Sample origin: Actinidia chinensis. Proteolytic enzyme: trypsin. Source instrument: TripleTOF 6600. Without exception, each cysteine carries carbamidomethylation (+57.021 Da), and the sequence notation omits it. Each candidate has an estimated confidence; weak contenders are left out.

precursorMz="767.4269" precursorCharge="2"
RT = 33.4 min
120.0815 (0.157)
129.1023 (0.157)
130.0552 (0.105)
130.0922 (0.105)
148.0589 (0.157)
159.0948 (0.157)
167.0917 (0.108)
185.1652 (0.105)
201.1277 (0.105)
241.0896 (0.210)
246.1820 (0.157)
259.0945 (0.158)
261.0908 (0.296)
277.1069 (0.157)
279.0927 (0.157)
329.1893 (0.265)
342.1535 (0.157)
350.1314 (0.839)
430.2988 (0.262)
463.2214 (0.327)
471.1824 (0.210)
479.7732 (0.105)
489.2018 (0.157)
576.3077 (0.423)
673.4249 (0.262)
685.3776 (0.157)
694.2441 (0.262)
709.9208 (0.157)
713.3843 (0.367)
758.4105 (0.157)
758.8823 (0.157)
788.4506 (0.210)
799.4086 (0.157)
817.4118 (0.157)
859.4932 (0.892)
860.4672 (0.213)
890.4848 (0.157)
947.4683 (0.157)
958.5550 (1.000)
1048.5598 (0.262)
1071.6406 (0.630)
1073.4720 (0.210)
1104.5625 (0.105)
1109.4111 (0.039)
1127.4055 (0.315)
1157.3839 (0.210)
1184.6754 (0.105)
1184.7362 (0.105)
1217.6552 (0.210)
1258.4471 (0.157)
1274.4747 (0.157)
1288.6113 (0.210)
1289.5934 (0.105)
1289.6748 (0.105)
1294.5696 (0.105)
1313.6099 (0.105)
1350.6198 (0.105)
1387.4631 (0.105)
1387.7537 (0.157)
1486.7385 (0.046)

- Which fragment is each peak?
  y2 (246.1820); y4 (430.2988); y6 (673.4249); y7 (788.4506); y8 (859.4932); y9 (958.5550); y9++ (479.7732); y10 (1071.6406); y11 (1184.7362); y13++ (709.9208); b2 (279.0927); b3 (350.1314); b4 (463.2214); b5 (576.3077); b10 (1104.5625); b11 (1217.6552); b13 (1387.7537); y1-H2O (129.1023); b2-H2O (261.0908); b13-H2O++ (685.3776); parent-H2O++ (758.4105)

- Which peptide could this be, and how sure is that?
  DYALLVADKDLAVK
Estimated probability: 0.99